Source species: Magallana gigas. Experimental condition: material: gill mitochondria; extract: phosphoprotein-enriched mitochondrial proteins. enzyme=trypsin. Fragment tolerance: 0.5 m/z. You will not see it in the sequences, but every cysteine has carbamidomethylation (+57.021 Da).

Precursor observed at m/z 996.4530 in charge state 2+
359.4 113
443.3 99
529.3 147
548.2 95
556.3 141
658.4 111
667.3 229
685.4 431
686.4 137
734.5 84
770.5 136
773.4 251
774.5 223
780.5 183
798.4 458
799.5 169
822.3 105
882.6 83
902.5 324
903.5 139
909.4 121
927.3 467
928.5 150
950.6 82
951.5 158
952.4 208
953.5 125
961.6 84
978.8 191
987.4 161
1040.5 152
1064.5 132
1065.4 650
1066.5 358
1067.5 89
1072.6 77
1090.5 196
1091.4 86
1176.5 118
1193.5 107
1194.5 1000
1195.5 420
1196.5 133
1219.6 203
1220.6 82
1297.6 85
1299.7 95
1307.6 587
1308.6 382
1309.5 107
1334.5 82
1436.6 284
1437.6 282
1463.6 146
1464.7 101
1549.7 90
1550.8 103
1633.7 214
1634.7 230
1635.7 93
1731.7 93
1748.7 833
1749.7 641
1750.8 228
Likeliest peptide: SPEELEIEYEDEGLDPK (prob. 99%)
Mods: none; Molecular formula: C86H130N18O36; Calculated monoisotopic mass: 1990.8895 Da; Cleavages seen: 11 of 16; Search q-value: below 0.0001; Measured neutral mass: 1990.891 Da
Identified fragments: y5 (529.3) | y6 +E (658.4) | y7 +D (773.4) | y8 +E (902.5) | y9 +Y (1065.4) | y10 +E (1194.5) | y11 +I (1307.6) | y12 +E (1436.6) | y13 +L (1549.7) | b4 (443.3) | b5 +L (556.3) | b6 +E (685.4) | b7 +I (798.4) | b8 +E (927.3) | b9 +Y (1090.5) | b10 +E (1219.6) | b11 +D (1334.5) | b12 +E (1463.6) | b14 +GL (1633.7) | b15 +D (1748.7) | b6-H2O (667.3) | b7-H2O (780.5) | b8-H2O (909.4) | b9-H2O (1072.6) | a7 (770.5) | precursor-H2O^2 (987.4) | b6 M+1 (686.4) | b7 M+1 (799.5) | y8 M+1 (903.5) | b8 M+1 (928.5) | y9 M+1 (1066.5) | b9 M+1 (1091.4) | y10 M+1 (1195.5) | b10 M+1 (1220.6) | y11 M+1 (1308.6) | y12 M+1 (1437.6) | b12 M+1 (1464.7) | y13 M+1 (1550.8) | b14 M+1 (1634.7) | b15 M+1 (1749.7)